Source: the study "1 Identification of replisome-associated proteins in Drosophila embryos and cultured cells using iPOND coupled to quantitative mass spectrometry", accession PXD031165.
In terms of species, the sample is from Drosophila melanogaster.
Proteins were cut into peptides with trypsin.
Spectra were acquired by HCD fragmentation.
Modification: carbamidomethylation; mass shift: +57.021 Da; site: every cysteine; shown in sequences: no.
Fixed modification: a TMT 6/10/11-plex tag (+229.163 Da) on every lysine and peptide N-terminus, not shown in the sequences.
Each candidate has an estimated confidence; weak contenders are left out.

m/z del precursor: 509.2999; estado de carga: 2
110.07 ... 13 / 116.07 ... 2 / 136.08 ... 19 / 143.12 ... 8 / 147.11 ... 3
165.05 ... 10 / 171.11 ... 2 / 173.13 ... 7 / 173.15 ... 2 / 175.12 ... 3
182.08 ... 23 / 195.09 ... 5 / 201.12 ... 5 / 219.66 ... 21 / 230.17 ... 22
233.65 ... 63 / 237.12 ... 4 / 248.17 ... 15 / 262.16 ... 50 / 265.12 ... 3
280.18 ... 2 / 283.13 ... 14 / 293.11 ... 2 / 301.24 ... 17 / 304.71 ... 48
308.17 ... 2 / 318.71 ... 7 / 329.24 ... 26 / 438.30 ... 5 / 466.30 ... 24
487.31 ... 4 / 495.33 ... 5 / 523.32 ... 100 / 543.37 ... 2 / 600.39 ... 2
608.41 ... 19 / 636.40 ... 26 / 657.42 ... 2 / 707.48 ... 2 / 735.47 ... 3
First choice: VHGIVTY
Reliability: firm
Modified residues: only the fixed ones
Chemical formula: C45[13C]4H77N10[15N]O12
Calculated mass: 1016.5858 Da
Error: -0.5 ppm
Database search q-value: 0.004
Source protein: Cytochrome b-c1 complex subunit 8 (UQCR-Q, Q9VVH5)
Location: 18-24
Precursor neutral mass: 1016.585 Da
Residues whose order the peaks leave open: none
Peak labels:
523.32,b3
329.24,b1
636.40,b4
466.30,b2
182.08,y1
230.17,tag ion
608.41,a4
136.08,immonium Y
301.24,a1
283.13,y2
110.07,immonium H
143.12,int. GI-28
173.13,int. VT-28
318.71,b4^2
201.12,int. VT
438.30,a2
495.33,a3
195.09,int. HG
265.12,y2-18
735.47,b5
707.48,a5
308.17,int. HGI
171.11,int. GI